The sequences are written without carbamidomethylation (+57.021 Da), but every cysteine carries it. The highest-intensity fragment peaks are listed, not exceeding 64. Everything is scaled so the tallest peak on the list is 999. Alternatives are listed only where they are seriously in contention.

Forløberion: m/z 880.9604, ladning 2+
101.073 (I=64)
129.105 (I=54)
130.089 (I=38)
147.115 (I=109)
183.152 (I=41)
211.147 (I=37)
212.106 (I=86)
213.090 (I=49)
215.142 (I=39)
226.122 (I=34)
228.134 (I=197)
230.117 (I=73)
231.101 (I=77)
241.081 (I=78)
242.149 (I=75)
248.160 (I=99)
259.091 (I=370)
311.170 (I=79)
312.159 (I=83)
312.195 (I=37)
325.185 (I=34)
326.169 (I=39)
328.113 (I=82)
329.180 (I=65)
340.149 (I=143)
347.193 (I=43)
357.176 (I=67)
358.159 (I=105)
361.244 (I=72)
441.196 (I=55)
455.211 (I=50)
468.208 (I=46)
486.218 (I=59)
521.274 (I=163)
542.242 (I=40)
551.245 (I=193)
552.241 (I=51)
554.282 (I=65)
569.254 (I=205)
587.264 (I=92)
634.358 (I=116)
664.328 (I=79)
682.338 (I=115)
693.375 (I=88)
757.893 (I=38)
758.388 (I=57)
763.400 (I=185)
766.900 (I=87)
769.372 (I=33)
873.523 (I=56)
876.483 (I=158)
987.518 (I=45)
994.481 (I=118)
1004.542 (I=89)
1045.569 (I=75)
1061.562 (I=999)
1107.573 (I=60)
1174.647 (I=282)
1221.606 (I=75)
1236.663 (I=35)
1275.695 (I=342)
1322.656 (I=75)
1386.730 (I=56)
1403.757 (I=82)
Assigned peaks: 248.160 y2, 361.244 y3, 521.274 y4, 634.358 y5, 763.400 y6, 876.483 y7, 1004.542 y8, 1061.562 y9, 1174.647 y10, 1275.695 y11, 1403.757 y12, 259.091 b2, 358.159 b3, 486.218 b4, 587.264 b5, 987.518 y8-NH3, 1386.730 y12-NH3, 693.375 y12-H2O^2, 241.081 b2-H2O, 340.149 b3-H2O, 468.208 b4-H2O, 569.254 b5-H2O, 682.338 b6-H2O, 228.134 internal VQ, 242.149 internal QI, 311.170 internal VQT-H2O, 329.180 internal VQT, 357.176 internal EVQ
Rank 1: EEVQTIGQIELCLTK
Confidence: 99%
Chemical formula: C75H129N19O27S
Calculated mass: 1759.9026 Da
Mass error: +2.1 ppm
Share of listed intensity explained: 66%
Measured neutral mass: 1759.906 Da

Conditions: Sample organism: Homo sapiens. Sample details: material: primary fallopian tube epithelial cells. Ions fragmented via HCD.